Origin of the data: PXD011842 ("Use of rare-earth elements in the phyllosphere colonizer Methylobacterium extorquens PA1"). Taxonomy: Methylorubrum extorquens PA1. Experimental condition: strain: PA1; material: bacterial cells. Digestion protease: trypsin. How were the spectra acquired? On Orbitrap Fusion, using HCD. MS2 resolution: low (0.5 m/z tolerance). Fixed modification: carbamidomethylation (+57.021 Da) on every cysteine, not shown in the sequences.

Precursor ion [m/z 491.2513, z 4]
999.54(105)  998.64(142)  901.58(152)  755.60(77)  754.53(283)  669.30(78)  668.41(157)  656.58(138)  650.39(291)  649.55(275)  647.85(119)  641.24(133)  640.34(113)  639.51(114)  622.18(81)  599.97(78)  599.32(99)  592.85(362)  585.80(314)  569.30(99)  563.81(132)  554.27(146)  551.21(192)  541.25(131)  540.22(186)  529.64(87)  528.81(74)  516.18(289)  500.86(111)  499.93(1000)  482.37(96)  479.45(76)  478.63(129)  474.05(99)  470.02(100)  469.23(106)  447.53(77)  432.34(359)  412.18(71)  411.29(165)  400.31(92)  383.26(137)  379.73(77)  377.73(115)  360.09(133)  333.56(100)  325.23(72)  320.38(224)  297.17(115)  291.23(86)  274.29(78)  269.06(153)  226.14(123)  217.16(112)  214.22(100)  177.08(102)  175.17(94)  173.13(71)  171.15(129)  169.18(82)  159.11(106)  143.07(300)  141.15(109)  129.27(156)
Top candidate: VTSHGSVPAGAPFDVEHVR, probability 0.99
Precursor mass error: +0.3 ppm
Explained intensity: 44%
Cleavages seen: 12 of 18
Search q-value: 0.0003
Residues the ladder does not order: V1-G5, A9-G10, V15-E16
Assigned peaks:
y8²⁺ 499.93
y12³⁺ 432.34
b7-H2O 650.39
y6 754.53
y5²⁺ 320.38
y3 411.29
b7 668.41
y7 901.58
y8 998.64
b8²⁺ 383.26
y10²⁺ or b17³⁺ 563.81
y12²⁺ 647.85
y5 639.51
y8+i 999.54
b6 569.30
y11²⁺ 599.32
b11-H2O²⁺ 474.05
b5 482.37
y1 175.17
b7+i 669.30
y2 274.29
y6+i 755.60
b10²⁺ 447.53
a2 173.13